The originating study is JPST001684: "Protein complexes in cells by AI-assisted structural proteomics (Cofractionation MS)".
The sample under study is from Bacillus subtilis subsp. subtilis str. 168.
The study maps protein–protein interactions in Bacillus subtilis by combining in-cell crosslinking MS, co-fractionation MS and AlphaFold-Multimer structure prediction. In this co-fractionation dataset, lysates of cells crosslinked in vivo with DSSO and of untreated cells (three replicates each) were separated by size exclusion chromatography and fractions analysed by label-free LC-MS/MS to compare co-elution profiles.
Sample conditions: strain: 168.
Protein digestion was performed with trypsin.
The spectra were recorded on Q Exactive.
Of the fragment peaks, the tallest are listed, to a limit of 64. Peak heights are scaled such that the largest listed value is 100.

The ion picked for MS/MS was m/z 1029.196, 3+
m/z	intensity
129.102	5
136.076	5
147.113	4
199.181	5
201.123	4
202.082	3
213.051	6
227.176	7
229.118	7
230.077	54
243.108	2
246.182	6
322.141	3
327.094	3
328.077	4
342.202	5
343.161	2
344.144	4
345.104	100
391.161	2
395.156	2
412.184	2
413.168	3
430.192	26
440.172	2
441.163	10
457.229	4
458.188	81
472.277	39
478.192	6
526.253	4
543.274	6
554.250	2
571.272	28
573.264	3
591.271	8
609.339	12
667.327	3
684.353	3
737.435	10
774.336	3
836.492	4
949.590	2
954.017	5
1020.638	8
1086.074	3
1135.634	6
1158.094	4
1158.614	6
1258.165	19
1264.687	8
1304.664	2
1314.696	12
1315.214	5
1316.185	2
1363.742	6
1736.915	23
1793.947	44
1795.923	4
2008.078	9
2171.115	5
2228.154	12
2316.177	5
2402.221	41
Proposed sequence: NDDIIISSGYTIGPFEVEDALVKHPEVK, 0.99
PTMs: none | Molecular formula: C139H217N33O46 | Calculated mass: 3084.5655 Da | Explained intensity: 90% | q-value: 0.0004 | Taxon: Bacillus subtilis | Order taken from the database: N1-D2, P14-E16, D19-A20, P25-E26
Peak annotations: 129.102 = y1-H2O, 136.076 = immonium Y, 147.113 = y1, 199.181 = int II-CO, 201.123 = int IS, 202.082 = a2, 213.051 = b2-NH3, 227.176 = int II, 229.118 = int DI, 230.077 = b2, 246.182 = y2, 322.141 = int GYT, 327.094 = b3-H2O, 328.077 = b3-NH3, 342.202 = int DII, 344.144 = int DDI, 345.104 = b3, 395.156 = int SSGY, 430.192 = a4, 440.172 = b4-H2O, 441.163 = b4-NH3, 457.229 = int DDII, 458.188 = b4, 472.277 = y4, 543.274 = a5, 554.250 = b5-NH3, 571.272 = b5, 609.339 = y5, 667.327 = b6-NH3, 684.353 = b6, 737.435 = y6, 836.492 = y7, 949.590 = y8, 954.017 = y17²⁺, 1086.074 = y19²⁺, 1135.634 = y10, 1158.094 = y21²⁺, 1258.165 = y23²⁺, 1264.687 = y11, 1314.696 = y24²⁺, 1363.742 = y12, 1736.915 = y15, 1793.947 = y16, 2008.078 = y18, 2171.115 = y19, 2228.154 = y20, 2402.221 = y22